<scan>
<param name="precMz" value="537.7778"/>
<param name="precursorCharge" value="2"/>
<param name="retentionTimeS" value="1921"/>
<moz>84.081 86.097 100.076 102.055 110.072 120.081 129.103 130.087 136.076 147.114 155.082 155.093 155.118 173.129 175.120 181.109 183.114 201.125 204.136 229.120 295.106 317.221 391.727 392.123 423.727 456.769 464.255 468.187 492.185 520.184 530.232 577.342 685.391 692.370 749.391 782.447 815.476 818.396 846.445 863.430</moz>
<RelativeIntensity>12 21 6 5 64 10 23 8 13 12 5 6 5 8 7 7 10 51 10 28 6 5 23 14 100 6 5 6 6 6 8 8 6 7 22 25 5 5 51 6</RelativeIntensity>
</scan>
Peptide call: VEPGDIM[+15.9949]IGK (confident)
Mods: oxidation on M7
Formula: C46H79N11O16S
Calculated monoisotopic mass: 1073.5427 Da
Error: -1.5 ppm
Matched intensity: 69%
Cleavages seen: 8 of 9
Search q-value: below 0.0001
Source protein: DNA-directed RNA polymerase subunit beta (rpoB, A0A2D3LHQ5)
Protein positions: 843-852
Measured neutral mass: 1073.541 Da
Order taken from the database: V1-E2
Fragment matches:
ion	m/z
y8(2+)	423.727
y8	846.445
a2	201.125
b2	229.120
y8-CH4SO	782.447
y1-H2O	129.103
y8-CH4SO(2+)	391.727
y7	749.391
immonium L/I	86.097
y1	147.114
immonium K-NH3	84.081
y2	204.136
y5	577.342
internal PGDIM[+15.9949]	530.232
y1-NH3	130.087
y6	692.370
y7-CH4SO	685.391
y3	317.221
immonium E	102.055
y4	464.255
internal PG	155.082

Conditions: Sample from Prevotella intermedia ATCC 25611 = DSM 20706. Experimental condition: strain: ATCC 25611. For digestion, trypsin was used. Instrument used: Orbitrap Fusion Lumos.